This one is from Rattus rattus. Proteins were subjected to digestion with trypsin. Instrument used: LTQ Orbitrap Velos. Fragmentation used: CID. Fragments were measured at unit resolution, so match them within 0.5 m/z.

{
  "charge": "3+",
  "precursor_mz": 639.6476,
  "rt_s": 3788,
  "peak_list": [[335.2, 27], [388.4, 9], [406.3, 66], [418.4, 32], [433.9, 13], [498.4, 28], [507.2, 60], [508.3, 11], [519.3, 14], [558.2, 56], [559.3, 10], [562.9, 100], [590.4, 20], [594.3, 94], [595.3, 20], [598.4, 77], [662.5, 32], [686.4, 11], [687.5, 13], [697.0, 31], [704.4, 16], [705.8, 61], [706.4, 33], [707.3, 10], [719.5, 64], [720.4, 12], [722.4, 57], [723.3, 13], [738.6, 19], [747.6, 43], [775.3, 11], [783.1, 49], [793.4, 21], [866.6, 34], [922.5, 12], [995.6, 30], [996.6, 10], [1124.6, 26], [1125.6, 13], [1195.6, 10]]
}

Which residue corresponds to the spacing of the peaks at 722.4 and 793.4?
Here the gap is 71.0, a match for alanine (A) with its residue mass of 71.0.

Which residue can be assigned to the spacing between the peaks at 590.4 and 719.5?
That is a gap of 129.1, so it matches glutamate (E) (residue mass 129.0).

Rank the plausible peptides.
(+304.21)-LTAEFEEAQSTAC(+57.02)R (high)

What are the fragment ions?
335.2 y2, 388.4 y7-H2O++, 406.3 y3, 418.4 b1, 433.9 b5++, 498.4 b6++, 507.2 y4, 508.3 y4 iso1, 519.3 b2, 562.9 b7++, 590.4 b3, 594.3 y5, 595.3 y5 iso1, 598.4 b8++, 662.5 b9++, 697.0 b10-H2O++, 704.4 y6-H2O, 705.8 b10++, 719.5 b4, 720.4 b4 iso1, 722.4 y6, 723.3 y6 iso1, 747.6 b11-H2O++, 783.1 b12-H2O++, 793.4 y7, 866.6 b5, 922.5 y8, 995.6 b6, 996.6 b6 iso1, 1124.6 b7, 1125.6 b7 iso1, 1195.6 b8

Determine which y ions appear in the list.
y2, y3, y4, y5, y6, y7 and y8.

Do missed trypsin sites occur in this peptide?
No missed cleavages.

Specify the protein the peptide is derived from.
Ribosome-binding protein 1 (Rrbp1, F1M853, Rattus norvegicus), residues 1354 to 1367.